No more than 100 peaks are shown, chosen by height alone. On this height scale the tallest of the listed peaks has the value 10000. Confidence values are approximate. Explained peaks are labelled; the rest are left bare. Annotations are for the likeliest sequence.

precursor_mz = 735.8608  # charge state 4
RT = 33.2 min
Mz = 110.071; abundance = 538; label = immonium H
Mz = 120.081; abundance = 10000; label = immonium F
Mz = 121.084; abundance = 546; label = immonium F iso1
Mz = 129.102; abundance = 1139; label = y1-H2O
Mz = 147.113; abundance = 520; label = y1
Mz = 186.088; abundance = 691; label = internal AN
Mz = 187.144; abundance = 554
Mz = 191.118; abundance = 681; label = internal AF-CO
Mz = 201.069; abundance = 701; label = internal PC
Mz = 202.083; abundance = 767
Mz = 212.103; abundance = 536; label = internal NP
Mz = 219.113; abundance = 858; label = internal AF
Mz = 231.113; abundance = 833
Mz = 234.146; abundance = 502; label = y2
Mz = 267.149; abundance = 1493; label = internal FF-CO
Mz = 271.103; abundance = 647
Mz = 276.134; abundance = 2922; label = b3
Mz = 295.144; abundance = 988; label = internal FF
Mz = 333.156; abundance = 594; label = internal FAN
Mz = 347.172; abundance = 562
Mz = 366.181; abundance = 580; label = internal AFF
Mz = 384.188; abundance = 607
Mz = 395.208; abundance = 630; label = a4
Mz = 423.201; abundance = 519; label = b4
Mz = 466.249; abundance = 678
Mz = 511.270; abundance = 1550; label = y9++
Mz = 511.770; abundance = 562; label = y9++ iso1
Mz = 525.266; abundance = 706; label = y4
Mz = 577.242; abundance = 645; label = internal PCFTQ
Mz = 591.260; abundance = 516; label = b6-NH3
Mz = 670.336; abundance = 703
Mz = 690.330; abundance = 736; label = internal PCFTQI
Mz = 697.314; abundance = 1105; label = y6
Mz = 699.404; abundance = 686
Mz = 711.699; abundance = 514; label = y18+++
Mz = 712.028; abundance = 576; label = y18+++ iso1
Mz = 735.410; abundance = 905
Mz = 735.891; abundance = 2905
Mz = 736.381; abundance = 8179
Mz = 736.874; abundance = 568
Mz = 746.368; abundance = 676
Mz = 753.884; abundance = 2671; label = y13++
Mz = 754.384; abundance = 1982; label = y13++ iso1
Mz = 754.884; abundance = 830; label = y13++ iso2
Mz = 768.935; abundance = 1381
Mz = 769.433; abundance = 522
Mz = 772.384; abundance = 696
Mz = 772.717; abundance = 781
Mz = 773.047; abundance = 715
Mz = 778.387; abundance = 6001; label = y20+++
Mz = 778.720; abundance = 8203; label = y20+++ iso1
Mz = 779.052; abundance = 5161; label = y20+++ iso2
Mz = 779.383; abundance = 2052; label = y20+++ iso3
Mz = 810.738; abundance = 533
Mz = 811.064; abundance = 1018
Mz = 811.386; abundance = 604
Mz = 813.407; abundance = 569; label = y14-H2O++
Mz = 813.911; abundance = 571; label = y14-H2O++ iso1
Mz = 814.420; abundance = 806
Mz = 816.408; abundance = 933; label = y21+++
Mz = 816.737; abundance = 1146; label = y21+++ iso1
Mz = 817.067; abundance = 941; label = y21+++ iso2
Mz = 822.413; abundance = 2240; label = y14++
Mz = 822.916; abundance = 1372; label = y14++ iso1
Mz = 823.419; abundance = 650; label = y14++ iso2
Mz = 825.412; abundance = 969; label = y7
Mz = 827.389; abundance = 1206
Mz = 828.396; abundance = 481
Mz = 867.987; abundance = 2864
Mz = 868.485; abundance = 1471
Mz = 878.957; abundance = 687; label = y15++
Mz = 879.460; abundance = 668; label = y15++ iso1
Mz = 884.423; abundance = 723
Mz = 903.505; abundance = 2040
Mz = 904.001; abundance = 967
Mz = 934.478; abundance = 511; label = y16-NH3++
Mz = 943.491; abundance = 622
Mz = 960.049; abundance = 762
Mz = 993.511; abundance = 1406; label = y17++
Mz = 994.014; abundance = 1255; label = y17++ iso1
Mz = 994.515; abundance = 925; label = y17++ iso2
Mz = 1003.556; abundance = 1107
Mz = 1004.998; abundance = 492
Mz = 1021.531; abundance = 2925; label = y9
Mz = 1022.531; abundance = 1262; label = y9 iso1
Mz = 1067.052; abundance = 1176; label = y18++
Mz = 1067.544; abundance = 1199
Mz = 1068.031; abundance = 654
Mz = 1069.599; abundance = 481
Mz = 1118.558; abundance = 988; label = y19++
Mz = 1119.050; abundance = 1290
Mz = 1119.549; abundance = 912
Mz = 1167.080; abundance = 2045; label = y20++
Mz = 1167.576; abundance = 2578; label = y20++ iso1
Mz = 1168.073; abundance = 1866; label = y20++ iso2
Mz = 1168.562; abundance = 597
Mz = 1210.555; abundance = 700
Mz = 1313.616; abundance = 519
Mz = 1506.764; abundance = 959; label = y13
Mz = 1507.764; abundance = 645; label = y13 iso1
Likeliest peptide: GAFFANPCFTQIHPTC(pam)IPVKGDYQSK (confidence 70%)

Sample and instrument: The sample under study is from Akkermansia muciniphila ATCC BAA-835. The sample: strain: MucT (ATCC BAA-835); material: cells; medium: basal medium; treatment: vehicle control; time: 12 h. The digestion used trypsin. Precursors were fragmented using HCD; instrument: Orbitrap Exploris 480.